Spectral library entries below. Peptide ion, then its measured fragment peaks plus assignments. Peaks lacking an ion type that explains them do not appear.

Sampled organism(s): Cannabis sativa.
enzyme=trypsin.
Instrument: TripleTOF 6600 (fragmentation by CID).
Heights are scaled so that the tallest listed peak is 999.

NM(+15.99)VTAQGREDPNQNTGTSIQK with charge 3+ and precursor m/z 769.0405
147.11 44 y1
245.06 154 b2-NH3
257.16 88 y2-H2O
262.09 999 b2
275.17 44 y2
344.13 66 b3-NH3
361.16 110 b3
444.19 110 b4-H2O
475.28 66 y4
576.33 44 y5
633.36 44 y6
643.30 44 y12-NH3 2+
734.42 110 y7
747.70 66 prec-CH4SO 3+
822.90 176 y15 2+
857.41 154 b8-NH3
886.91 88 y16 2+
913.46 66 y17-H2O 2+
922.44 154 y17 2+
964.47 66 y18-NH3 2+
972.97 375 y18 2+
976.49 66 y9
1022.53 419 y19 2+
1118.51 88 b10
1170.59 132 y11-NH3
ID confidence: almost certain

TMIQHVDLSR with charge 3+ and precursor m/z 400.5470
101.07 24 imm. Q
104.05 23 imm. M
110.07 35 imm. H
175.12 15 y1
201.12 10 LS internal
205.10 446 a2
206.10 15 a2 isotope
209.14 13 HV-CO internal
233.09 138 b2
237.14 13 HV internal
245.13 22 y2-NH3
262.15 11 y2
363.70 180 y6 2+
375.24 76 y3
379.21 56 IQH internal
418.72 71 y7-H2O 2+
419.22 138 y7-NH3 2+
427.73 55 y7 2+
478.28 18 IQHV internal
484.27 999 y8 2+
490.26 180 y4
549.79 269 y9 2+
589.33 210 y5
726.39 354 y6
837.42 29 y7-NH3
854.45 48 y7
ID confidence: almost certain

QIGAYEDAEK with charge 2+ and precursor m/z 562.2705
101.07 112 a1
129.10 160 y1-H2O
130.09 96 y1-NH3
136.07 144 imm. Y
147.11 112 y1
214.16 401 a2
224.14 96 b2-H2O
225.12 144 b2-NH3
242.15 80 b2
258.15 64 y2-H2O
281.16 48 b3-H2O
282.14 208 b3-NH3
353.18 208 b4-NH3
462.22 272 y4
553.26 449 prec-H2O 2+
591.26 417 y5
644.29 48 b6-H2O
754.31 468 y6
759.32 160 b7-H2O
825.38 112 y7
882.38 999 y8
959.40 48 b9-H2O
995.46 144 y9
ID confidence: almost certain

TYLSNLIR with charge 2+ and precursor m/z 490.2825
136.07 72 imm. Y
175.12 49 y1
199.18 111 LI-CO internal
202.08 12 SN internal
227.18 45 LI internal
237.12 713 a2
265.12 235 b2
288.20 14 y2
315.17 21 LSN internal
378.20 20 b3
401.29 17 y3
515.33 64 y4
602.36 473 y5
697.43 26 y6-H2O
698.42 22 y6-NH3
715.44 999 y6
878.51 40 y7
ID confidence: almost certain